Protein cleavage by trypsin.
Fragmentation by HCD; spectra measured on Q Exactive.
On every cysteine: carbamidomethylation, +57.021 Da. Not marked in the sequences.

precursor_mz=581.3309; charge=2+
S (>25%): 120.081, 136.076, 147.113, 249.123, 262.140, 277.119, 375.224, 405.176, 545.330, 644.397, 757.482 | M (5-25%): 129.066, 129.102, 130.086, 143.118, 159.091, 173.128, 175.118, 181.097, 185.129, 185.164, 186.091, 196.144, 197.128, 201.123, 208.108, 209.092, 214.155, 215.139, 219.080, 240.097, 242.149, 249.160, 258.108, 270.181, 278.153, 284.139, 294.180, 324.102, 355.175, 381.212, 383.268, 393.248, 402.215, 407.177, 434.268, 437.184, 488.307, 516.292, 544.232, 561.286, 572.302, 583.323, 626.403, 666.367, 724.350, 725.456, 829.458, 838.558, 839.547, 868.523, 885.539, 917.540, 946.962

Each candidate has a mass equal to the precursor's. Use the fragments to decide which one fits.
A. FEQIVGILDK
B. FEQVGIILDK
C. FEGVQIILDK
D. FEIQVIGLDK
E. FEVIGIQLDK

Answer A: FEQIVGILDK. Matching the b and y ions to the spectrum gives 10 for A, 8 for B, 6 for C, 7 for D and 5 for E.

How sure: very high
Identified fragments: 120.081 -> imm(F), 249.123 -> a2, 545.330 -> y5, 644.397 -> y6, 147.113 -> y1, 375.224 -> y3, 405.176 -> b3, 262.140 -> y2, 757.482 -> y7, 277.119 -> b2, 129.102 -> y1-H2O, 130.086 -> y1-NH3, 270.181 -> int(IVG), 885.539 -> y8, 242.149 -> int(QI), 434.268 -> y8-H2O++, 214.155 -> int(QI-CO), 240.097 -> int(EQ-H2O), 383.268 -> int(IVGI), 258.108 -> int(EQ), 488.307 -> y4